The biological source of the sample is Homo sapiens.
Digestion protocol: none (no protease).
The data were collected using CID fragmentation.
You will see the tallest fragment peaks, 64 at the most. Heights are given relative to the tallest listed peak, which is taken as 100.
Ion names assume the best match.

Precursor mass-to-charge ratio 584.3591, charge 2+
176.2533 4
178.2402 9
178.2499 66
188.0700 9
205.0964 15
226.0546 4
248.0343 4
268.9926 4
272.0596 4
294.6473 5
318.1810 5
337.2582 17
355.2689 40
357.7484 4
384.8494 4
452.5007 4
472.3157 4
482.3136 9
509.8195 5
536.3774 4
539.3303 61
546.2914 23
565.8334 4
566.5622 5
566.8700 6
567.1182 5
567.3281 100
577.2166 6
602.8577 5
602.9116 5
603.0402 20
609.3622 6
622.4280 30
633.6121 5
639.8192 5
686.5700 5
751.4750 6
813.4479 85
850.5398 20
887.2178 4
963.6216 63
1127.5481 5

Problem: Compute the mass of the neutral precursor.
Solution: The neutral mass is 1166.704 Da, from (m/z − 1.00728) × 2.

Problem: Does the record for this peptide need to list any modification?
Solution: Negative.

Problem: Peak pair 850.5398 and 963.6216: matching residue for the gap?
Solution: Spacing 113.0818 -> leucine or isoleucine (L/I), residue mass 113.0841.

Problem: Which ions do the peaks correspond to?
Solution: {"y1 +W": 205.10, "y2 +L": 318.18, "y4 +EV": 546.29, "y7 +PGI": 813.45, "b3 +KLL": 355.27, "b6 +PGI": 622.43, "b7 +E": 751.48, "b8 +V": 850.54, "b9 +L": 963.62, "b9 2+": 482.31, "b3-H2O": 337.26, "internal PGIEVL": 609.36}

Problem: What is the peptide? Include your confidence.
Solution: KLLPGIEVLW
Certainty: near certain
Competing matches: none